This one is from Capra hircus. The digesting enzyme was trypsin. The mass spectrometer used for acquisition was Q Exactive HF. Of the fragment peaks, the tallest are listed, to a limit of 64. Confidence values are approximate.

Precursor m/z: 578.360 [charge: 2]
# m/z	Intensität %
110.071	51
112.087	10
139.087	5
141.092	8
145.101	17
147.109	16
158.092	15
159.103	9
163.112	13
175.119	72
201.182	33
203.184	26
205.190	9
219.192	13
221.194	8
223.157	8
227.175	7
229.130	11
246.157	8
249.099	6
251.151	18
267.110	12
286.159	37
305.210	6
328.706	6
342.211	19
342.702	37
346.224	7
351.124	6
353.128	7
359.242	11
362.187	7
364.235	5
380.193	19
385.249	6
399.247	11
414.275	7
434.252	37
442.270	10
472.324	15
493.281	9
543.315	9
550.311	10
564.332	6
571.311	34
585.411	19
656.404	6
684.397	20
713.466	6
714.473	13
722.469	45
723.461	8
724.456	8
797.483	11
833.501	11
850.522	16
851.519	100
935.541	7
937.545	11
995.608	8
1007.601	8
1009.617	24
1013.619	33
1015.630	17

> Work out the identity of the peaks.
110.071: immonium H
112.087: immonium R-NH3
158.092: y1-NH3
175.119: y1
229.130: y2-NH3
246.157: y2
342.211: y3-NH3
359.242: y3
364.235: int. HLL
399.247: b4++
434.252: b1
472.324: y4
543.315: a2
571.311: b2
585.411: y5
656.404: a3
684.397: b3
722.469: y6
797.483: b4

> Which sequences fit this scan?
  [+304.2054]-EHLLLAR - 99%

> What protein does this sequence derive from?
Elongation factor Tu, mitochondrial (A0A8C2Y0N9), residues 163 to 169; it is shared, with other genes numbering 1.